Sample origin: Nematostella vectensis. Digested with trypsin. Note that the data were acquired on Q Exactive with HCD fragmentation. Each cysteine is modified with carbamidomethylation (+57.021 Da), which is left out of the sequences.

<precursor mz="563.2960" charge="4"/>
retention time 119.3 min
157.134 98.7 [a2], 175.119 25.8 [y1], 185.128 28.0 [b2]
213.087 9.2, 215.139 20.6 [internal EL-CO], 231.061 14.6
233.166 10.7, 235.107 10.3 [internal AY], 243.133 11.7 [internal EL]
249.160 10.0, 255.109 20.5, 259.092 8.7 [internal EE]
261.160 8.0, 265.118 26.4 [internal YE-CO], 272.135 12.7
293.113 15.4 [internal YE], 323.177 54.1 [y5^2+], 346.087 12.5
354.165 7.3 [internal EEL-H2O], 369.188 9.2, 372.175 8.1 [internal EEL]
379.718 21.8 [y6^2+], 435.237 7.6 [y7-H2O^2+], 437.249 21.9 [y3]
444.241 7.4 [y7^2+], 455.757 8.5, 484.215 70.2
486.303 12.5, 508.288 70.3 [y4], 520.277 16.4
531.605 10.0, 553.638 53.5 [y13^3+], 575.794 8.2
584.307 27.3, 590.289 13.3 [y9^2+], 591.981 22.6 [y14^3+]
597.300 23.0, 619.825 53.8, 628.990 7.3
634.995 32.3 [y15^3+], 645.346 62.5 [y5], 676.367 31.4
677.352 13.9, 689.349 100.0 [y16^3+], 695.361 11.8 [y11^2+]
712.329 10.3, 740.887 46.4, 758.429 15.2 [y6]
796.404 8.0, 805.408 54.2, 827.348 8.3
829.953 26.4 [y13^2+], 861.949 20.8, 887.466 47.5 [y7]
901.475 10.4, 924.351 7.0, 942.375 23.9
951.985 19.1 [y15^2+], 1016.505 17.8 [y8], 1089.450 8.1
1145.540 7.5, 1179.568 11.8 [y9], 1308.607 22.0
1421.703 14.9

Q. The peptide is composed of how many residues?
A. Residues: 18.

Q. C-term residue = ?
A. Arginine (R).

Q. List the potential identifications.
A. ALYEDLRPLYEELHAYVR
ID confidence: very strong